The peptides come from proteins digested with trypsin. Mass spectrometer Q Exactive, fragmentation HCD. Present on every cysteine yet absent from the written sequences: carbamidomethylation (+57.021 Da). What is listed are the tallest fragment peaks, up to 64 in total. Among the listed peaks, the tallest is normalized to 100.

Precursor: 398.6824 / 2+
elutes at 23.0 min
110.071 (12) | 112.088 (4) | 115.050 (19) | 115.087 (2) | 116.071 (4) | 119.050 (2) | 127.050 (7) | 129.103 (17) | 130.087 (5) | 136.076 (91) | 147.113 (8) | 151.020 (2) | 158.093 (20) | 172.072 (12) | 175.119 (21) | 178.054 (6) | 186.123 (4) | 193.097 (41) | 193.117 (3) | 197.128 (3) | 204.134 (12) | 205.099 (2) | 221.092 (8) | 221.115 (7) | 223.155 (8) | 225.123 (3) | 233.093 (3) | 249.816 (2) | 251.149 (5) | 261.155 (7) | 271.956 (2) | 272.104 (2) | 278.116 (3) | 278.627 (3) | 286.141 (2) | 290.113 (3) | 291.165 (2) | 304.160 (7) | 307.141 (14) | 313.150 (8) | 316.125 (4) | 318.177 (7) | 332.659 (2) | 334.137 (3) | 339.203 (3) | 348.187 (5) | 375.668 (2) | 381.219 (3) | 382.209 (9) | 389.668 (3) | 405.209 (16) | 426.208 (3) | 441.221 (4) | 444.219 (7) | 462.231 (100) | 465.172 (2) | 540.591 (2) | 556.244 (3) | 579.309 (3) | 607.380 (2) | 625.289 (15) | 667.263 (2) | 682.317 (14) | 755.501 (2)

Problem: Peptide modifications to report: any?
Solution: Negative.

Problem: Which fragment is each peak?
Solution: 115.050 [b2], 129.103 [y1-H2O], 130.087 [y1-NH3], 136.076 [Y immonium], 147.113 [y1], 172.072 [b3], 186.123 [y2-H2O], 193.097 [GY-CO internal], 204.134 [y2], 221.092 [GY internal], 261.155 [y3], 278.116 [GGY internal], 313.150 [y7^2], 318.177 [y4], 332.659 [y8-H2O^2], 405.209 [y5], 444.219 [y6-H2O], 462.231 [y6], 625.289 [y7], 682.317 [y8]

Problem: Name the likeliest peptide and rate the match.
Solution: GGGYGSGGGK, probability 99%

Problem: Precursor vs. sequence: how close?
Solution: That is an error of -1.1 ppm, since the calculated m/z is 398.6828.

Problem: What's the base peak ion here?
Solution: The ion y6 gives the peak at m/z 462.231; it corresponds to the last 6 residues (GSGGGK), charge 1+.